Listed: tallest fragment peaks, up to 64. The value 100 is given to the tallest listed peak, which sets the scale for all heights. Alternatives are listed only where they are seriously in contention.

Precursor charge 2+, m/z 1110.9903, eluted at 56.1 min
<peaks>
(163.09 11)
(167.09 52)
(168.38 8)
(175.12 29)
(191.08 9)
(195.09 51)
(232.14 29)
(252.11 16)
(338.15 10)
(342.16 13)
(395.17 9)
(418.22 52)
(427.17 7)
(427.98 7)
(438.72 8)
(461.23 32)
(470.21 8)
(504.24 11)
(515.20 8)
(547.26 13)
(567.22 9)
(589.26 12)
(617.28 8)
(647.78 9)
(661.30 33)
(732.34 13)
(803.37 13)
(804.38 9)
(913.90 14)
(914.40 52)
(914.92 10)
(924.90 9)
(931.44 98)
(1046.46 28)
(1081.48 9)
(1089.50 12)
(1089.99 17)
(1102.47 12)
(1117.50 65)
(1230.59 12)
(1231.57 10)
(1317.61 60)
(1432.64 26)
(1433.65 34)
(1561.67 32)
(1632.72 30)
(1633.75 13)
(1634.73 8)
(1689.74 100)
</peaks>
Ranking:
1. [Carbamyl]-FFGHGAEDSLADQAANEWGR, confident, 99%
Modified residues: carbamylation on the N-terminus
Elemental formula: C96H133N29O33
Precursor mass error: +1.8 ppm
Explained intensity: 81%
Backbone bonds with an ion: 19 of 19
Neutral mass: 2219.966 Da
Identified fragments:
a1 163.09
int(GH-CO) 167.09
y1 175.12
b1 191.08
int(GH) 195.09
y2 232.14
int(GHG) 252.11
b2 338.15
int(FGH) 342.16
b3 395.17
y3 418.22
y4 547.26
b5 589.26
y5 661.30
y6 732.34
y7 803.37
y17++ 913.90
y8-NH3 914.40
y8 931.44
y9 1046.46
precursor-NH3++ 1102.47
y10 1117.50
y11 1230.59
y12 1317.61
y13 1432.64
y13 isotope 1433.65
y14 1561.67
y15 1632.72
y16 1689.74

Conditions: Organism of origin: Homo sapiens. The enzyme used for digestion was trypsin. The method of fragmentation was HCD.